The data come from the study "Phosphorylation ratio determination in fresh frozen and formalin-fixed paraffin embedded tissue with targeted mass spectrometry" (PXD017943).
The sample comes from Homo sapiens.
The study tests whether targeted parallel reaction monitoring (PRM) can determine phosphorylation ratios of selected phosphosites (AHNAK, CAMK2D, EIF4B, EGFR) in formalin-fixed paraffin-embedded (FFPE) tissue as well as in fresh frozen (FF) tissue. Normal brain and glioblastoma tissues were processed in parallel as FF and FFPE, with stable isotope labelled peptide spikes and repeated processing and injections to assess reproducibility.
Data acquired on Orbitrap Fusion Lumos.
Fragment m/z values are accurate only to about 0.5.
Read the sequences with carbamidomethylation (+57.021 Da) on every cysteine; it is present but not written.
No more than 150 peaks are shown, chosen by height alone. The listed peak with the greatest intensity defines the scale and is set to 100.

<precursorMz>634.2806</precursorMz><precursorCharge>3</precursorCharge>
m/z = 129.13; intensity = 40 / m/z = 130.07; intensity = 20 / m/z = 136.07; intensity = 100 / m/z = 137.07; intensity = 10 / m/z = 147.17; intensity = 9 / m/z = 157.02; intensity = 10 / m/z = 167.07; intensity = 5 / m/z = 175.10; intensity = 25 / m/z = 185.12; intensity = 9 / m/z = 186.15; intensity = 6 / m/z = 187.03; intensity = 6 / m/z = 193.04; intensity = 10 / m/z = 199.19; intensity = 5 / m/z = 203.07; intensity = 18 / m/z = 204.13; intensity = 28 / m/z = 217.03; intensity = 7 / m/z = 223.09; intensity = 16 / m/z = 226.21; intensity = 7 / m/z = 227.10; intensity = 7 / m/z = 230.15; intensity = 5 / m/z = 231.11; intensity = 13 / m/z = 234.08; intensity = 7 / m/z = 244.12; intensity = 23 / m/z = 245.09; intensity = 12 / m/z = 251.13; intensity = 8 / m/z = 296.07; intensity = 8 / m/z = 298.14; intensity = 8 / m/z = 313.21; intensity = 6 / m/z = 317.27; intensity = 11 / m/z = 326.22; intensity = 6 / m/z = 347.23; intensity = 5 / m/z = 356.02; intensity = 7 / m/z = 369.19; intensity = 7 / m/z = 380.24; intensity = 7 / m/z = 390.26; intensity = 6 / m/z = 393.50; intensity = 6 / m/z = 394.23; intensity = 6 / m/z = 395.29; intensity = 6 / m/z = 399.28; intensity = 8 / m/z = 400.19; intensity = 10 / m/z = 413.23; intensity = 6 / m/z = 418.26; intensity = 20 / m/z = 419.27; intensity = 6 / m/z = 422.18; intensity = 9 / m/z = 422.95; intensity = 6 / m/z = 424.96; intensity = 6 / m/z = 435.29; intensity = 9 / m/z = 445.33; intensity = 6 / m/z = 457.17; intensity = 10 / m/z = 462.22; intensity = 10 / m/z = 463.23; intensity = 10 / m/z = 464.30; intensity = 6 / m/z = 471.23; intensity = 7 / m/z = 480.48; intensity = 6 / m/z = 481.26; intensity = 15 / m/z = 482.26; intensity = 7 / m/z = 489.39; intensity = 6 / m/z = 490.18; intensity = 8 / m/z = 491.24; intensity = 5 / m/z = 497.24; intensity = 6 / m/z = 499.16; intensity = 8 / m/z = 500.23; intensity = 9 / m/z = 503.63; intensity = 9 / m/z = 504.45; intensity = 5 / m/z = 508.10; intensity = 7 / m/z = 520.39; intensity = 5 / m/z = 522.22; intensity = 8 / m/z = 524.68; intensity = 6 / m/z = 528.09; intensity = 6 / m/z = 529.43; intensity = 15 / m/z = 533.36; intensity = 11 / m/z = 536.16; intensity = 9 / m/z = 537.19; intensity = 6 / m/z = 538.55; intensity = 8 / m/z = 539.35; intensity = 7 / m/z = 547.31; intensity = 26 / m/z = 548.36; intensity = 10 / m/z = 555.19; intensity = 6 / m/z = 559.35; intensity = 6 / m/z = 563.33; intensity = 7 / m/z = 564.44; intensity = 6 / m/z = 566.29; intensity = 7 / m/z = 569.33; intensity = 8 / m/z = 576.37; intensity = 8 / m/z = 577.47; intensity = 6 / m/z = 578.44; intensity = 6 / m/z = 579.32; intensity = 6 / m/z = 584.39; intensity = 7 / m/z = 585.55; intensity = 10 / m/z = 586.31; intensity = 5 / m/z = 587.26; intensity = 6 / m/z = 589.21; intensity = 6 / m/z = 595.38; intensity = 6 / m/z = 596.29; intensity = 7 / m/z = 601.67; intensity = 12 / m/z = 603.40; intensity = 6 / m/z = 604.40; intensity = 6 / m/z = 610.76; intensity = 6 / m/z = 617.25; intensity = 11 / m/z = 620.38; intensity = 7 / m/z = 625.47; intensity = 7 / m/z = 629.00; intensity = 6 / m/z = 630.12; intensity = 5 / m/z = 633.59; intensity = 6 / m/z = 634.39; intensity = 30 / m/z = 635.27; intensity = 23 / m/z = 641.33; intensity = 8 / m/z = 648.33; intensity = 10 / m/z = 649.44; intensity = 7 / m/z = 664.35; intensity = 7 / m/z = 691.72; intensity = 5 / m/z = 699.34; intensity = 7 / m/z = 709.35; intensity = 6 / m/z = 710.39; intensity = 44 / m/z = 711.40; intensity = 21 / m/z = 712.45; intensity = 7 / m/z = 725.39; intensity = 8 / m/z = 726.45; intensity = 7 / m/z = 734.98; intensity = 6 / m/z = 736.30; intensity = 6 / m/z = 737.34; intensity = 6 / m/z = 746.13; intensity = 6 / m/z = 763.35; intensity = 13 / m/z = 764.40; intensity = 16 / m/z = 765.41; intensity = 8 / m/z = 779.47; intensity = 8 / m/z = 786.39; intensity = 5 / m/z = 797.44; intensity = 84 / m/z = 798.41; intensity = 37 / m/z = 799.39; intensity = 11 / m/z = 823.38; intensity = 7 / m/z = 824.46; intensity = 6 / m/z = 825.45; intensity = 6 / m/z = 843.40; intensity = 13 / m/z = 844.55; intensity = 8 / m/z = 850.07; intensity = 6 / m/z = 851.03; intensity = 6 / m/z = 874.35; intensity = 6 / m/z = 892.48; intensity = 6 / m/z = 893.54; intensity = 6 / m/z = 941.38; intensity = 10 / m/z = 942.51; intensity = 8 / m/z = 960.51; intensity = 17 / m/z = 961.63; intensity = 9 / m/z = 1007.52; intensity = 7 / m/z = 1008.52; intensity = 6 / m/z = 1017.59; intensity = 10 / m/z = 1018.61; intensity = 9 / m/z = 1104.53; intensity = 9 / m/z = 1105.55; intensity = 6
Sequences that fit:
#1 TTKS(+79.97)PSDSGYSYETIGK (confidence 90%)
Modified residues: phosphorylation on S4
Monoisotopic mass: 1899.8139 Da
Explained intensity: 40%
Source protein: Microtubule-associated protein 1B (MAP1B, P46821)
Peak annotations:
136.07 immonium Y
797.44 y7
710.39 y6
129.13 y1-H2O
798.41 y7 iso1
204.13 y2
547.31 y5
175.10 a2
711.40 y6 iso1
418.26 y4
203.07 b2
960.51 y8
843.40 b9-H3PO4
317.27 y3
941.38 b9
400.19 b4-H3PO4
1017.59 y9
548.36 y5 iso1
462.22 b9-H2O 2+
1104.53 y10 or b10
961.63 y8 iso1
147.17 y1
185.12 b2-H2O
422.18 b9-H3PO4 2+
298.14 b5 2+
844.55 b9-H3PO4 iso1
584.39 b6-H3PO4
699.34 b7-H3PO4
497.24 b5-H3PO4
419.27 y4 iso1
313.21 b3-H2O
786.39 b8-H3PO4